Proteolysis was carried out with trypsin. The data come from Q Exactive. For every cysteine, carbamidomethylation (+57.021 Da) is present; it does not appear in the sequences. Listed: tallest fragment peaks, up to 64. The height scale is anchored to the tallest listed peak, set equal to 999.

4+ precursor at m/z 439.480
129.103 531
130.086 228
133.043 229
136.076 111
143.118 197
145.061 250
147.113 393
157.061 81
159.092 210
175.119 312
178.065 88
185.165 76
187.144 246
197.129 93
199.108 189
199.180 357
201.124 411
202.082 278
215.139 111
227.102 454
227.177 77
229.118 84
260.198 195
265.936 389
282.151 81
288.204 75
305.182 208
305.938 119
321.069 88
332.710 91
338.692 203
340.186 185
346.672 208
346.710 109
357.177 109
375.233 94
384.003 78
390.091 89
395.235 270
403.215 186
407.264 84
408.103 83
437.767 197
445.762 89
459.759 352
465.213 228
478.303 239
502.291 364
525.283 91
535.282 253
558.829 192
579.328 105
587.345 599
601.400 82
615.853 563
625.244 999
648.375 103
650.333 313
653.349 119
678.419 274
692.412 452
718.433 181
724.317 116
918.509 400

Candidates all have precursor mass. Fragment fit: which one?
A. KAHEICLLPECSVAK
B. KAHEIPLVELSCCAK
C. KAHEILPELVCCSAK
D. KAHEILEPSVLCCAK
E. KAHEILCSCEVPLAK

Answer: C

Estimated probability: 99%
Matched peaks:
129.103: y1-H2O
130.086: y1-NH3
133.043: C(cam) immonium
147.113: y1
201.124: y2-NH3
305.182: y3
340.186: LPE internal
346.710: b6²⁺
390.091: CCS-H2O internal
395.235: b7²⁺
408.103: CCS internal
459.759: b8²⁺
465.213: y4
579.328: b5
625.244: y5
692.412: b6
724.317: y6
918.509: b8